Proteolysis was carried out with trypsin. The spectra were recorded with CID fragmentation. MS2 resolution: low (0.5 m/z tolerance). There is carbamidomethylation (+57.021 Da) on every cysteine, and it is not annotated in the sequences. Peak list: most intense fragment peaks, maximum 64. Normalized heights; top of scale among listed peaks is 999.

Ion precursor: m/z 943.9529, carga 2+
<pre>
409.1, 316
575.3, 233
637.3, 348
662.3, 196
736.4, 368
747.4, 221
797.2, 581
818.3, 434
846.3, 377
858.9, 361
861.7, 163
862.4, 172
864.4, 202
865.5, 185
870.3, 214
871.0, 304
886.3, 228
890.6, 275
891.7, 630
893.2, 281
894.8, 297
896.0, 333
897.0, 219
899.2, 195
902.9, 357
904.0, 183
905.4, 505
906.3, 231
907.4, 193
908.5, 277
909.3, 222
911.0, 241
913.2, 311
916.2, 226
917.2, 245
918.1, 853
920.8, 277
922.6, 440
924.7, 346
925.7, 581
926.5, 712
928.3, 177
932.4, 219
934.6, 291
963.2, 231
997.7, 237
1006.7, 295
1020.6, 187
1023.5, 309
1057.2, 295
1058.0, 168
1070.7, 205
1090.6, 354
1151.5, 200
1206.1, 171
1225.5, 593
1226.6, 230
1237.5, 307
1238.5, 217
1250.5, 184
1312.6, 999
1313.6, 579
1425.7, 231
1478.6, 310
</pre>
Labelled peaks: 409.1 = y3 +FSR; 637.3 = y5 +EV; 736.4 = y6 +V; 922.6 = y8 +SV; 1023.5 = y9 +T; 1225.5 = y11 +N(+0.98)S; 1312.6 = y12 +S; 1425.7 = y13 +I; 858.9 = y15^2 +CM; 908.5 = y16^2 +V; 575.3 = b5; 662.3 = b6 +S; 864.4 = b8 +N(+0.98)S; 1151.5 = b11 +TSV; 1250.5 = b12 +V; 1478.6 = b14 +EV; 846.3 = b8-18; 1226.6 = y11+i; 1313.6 = y12+i
First choice: AVCMISN(+0.98)STSVVEVFSR, 95%
Modifications: deamidation on N7
Formula: C79H131N21O28S2
Precursor error: -0.1 ppm
Explained intensity: 33%
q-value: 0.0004
Precursor neutral mass: 1885.891 Da
Order taken from the database: C3-M4, N7-S8, S10-V11, E13-V14, F15-R17